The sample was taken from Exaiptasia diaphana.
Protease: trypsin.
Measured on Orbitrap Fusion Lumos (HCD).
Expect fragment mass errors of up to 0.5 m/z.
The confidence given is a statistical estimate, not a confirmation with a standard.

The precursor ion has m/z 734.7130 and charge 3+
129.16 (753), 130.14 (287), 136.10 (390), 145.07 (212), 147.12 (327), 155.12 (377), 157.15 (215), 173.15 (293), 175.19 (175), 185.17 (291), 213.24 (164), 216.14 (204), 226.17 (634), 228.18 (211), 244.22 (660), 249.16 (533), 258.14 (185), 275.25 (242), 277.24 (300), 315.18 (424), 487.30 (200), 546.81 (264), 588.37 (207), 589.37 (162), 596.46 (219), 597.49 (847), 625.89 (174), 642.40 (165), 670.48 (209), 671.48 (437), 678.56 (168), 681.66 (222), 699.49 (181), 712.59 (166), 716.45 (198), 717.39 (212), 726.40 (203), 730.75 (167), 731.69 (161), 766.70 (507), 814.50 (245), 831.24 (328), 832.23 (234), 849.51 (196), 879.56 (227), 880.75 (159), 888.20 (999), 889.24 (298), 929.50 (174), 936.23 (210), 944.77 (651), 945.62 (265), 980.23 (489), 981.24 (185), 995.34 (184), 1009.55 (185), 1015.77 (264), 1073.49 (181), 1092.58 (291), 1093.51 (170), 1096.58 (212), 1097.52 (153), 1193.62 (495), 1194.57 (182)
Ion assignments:
| m/z | ion |
|---|---|
| 147.12 | y1 +K |
| 275.25 | y2 +K |
| 487.30 | y4 +IV |
| 766.70 | y14²⁺ |
| 831.24 | y15²⁺ +E |
| 888.20 | y16²⁺ +N |
| 980.23 | y18²⁺ +AI |
| 1015.77 | y19²⁺ +A |
| 173.15 | b2 +AT |
| 244.22 | b3 +A |
| 315.18 | b4 +A |
| 671.48 | b7 +INE |
| 129.16 | y1-H2O |
| 155.12 | b2-H2O |
| 226.17 | b3-H2O |
| 849.51 | b17-H2O²⁺ |
| 145.07 | a2 |
| 216.14 | a3 |
| 944.77 | y8 or y17²⁺ |
Call: ATAAINEANADTDKAEEIVKK
Assignment confidence: firm
PTMs: none; Explained intensity: 43%; Bond coverage: 9 of 20; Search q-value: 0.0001; From protein: Laminin subunit beta-1 (A0A913YM85); Protein positions: 1389-1409; Taxon: Exaiptasia diaphana; Measured neutral mass: 2201.117 Da